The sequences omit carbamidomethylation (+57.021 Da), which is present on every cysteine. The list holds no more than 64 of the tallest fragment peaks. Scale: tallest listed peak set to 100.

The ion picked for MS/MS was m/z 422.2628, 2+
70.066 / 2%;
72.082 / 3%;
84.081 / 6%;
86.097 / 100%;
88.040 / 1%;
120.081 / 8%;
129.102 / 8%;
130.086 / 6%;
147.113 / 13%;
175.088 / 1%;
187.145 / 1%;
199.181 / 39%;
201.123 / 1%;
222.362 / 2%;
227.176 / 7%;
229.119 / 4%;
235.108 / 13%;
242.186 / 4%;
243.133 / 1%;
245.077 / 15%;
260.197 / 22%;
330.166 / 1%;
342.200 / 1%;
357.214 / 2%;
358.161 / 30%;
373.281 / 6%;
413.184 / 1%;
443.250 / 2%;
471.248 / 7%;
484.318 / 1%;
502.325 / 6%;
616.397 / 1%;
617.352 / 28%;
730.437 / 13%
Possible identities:
- LLDELLK, probability 0.99
Molecular formula: C39H70N8O12; Backbone bonds with an ion: 6 of 6; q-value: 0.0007; Source protein: Transaldolase (BJF96_g5255, A0A444RSW9); Observed mass: 842.511 Da; Order not fixed by the main ion series: none
Identified fragments:
m/z 86.097: Imm-L/I
m/z 199.181: a2
m/z 358.161: internal LDE
m/z 617.352: y5
m/z 260.197: y2
m/z 245.077: internal DE
m/z 730.437: y6
m/z 147.113: y1
m/z 129.102: y1-H2O
m/z 227.176: b2
m/z 471.248: b4
m/z 502.325: y4
m/z 373.281: y3
m/z 84.081: Imm-K-NH3
m/z 130.086: y1-NH3
m/z 229.119: internal LD
m/z 242.186: y2-H2O
m/z 443.250: a4
m/z 484.318: y4-H2O
m/z 243.133: internal EL
m/z 201.123: internal LD-CO
m/z 342.200: b3
m/z 88.040: Imm-D

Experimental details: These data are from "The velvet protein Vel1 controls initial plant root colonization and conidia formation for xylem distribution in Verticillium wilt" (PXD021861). The sample was obtained from Verticillium dahliae JR2. Recorded for this sample: strain: JR2; material: mycelium; medium: potato dextrose medium; time: 72 h growth; extract: GFP-Trap affinity pull-down. Cleaved with trypsin. Spectra were acquired on Q Exactive HF. Note that fragments of known charge are reported as if singly charged.